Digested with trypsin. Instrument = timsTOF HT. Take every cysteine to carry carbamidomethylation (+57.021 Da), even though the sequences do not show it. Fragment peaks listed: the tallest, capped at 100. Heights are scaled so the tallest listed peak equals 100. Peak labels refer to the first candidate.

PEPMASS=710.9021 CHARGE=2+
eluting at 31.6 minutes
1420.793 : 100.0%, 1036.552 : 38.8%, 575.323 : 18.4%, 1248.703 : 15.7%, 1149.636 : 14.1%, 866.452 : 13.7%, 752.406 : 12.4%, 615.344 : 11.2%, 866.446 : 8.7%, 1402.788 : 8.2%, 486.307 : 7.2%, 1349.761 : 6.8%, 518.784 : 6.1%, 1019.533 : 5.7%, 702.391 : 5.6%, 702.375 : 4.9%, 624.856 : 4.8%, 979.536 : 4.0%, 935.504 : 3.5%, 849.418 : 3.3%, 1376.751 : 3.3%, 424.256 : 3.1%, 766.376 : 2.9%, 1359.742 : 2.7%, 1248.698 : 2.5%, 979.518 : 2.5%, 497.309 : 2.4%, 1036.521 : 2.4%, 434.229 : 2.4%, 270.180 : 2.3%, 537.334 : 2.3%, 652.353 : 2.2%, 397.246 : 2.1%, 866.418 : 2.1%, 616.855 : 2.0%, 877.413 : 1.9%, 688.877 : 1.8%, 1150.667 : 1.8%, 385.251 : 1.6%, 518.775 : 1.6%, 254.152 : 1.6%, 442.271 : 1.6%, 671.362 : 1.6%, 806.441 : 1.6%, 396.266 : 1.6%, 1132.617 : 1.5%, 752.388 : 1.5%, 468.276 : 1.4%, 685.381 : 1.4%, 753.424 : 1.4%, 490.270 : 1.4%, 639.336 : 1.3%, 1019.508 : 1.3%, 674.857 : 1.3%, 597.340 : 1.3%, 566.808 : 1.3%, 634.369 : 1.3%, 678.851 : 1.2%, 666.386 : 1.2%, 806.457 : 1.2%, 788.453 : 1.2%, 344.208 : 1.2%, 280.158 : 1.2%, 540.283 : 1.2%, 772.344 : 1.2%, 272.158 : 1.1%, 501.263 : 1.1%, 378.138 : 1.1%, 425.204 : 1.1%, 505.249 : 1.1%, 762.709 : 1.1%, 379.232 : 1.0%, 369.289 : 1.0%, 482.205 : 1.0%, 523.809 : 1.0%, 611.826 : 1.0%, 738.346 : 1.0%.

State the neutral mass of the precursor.
M = (m/z − 1.00728) × 2 = 1419.790 Da.

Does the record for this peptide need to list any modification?
None.

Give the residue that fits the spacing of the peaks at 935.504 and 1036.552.
The distance between the peaks is 101.048, which fits the residue mass of threonine (T), 101.048.

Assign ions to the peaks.
486.307: y(4)
615.344: y(5)
752.406: y(6)
866.446: y(7)
979.536: y(8)
490.270: y(8)^2
518.784: y(9)^2
1149.636: y(10)
575.323: y(10)^2
1248.703: y(11)
624.856: y(11)^2
1349.761: y(12)
272.158: b(3)
385.251: b(4)
442.271: b(5)
806.457: b(8)
935.504: b(9)
1036.552: b(10)
518.775: b(10)^2
597.340: y(5)-18
849.418: y(7)-17
1019.533: y(9)-17
1132.617: y(10)-17
566.808: y(10)-17^2
666.386: y(12)-18^2
254.152: b(3)-18
424.256: b(5)-18
537.334: b(6)-18
788.453: b(8)-18
1019.508: b(10)-17
702.391: precursor-17^2
1420.793: precursor
270.180: int. VIG

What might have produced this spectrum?
#1 ATVIGLNHETPLR	99%

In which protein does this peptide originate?
UDP-N-acetylglucosamine 1-carboxyvinyltransferase (murA, A0A3M7TIF0), residues 368 to 380.